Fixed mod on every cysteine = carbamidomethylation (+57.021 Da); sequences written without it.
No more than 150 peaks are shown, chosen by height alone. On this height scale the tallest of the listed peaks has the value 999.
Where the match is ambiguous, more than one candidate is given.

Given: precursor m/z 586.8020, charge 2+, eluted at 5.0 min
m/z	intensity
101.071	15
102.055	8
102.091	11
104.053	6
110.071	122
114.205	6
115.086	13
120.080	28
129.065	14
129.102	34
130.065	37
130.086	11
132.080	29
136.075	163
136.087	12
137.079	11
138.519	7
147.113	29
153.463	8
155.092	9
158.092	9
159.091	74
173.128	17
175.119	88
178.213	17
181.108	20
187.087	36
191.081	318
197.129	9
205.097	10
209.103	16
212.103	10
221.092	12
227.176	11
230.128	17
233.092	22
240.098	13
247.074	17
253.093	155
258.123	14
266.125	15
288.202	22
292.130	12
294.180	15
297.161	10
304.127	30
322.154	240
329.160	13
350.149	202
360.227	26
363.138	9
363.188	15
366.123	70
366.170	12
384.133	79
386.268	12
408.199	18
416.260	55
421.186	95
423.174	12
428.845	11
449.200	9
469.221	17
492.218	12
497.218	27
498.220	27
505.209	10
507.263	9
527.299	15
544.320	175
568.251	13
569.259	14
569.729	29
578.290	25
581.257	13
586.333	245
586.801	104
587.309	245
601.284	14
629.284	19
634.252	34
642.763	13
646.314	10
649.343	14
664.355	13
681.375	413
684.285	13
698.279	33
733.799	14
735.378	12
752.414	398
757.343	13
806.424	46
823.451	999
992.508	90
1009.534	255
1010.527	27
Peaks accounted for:
mz,ion
175.119,y1 +R
288.202,y2 +L
416.260,y3 +Q
544.320,y4 +Q
681.375,y5 +H
752.414,y6 +A
823.451,y7 +A
1009.534,y8 +W
350.149,b2 +YW
421.186,b3 +A
492.218,b4 +A
629.284,b5 +H
757.343,b6 +Q
158.092,y1-NH3
527.299,y4-NH3
664.355,y5-NH3
806.424,y7-NH3
992.508,y8-NH3
322.154,a2
601.284,a5
578.290,prec-NH3(2+)
586.801,prec(2+)
181.108,internal-AH-CO
209.103,internal-AH
230.128,internal-WA-CO
258.123,internal-WA
266.125,internal-HQ
329.160,internal-WAA
408.199,internal-AAHQ
507.263,internal-HQQL
101.071,imm Q
110.071,imm H
136.075,imm Y
159.091,imm W
137.079,imm Y iso1
Proposed peptide: YWAAHQQLR (confidence 99%)
Mods: none; Precursor error: +0.7 ppm; Cleavages seen: 8 of 8; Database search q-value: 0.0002

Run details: Enzymatic digestion was performed using trypsin. The mass spectrometer used for acquisition was Orbitrap Fusion Lumos.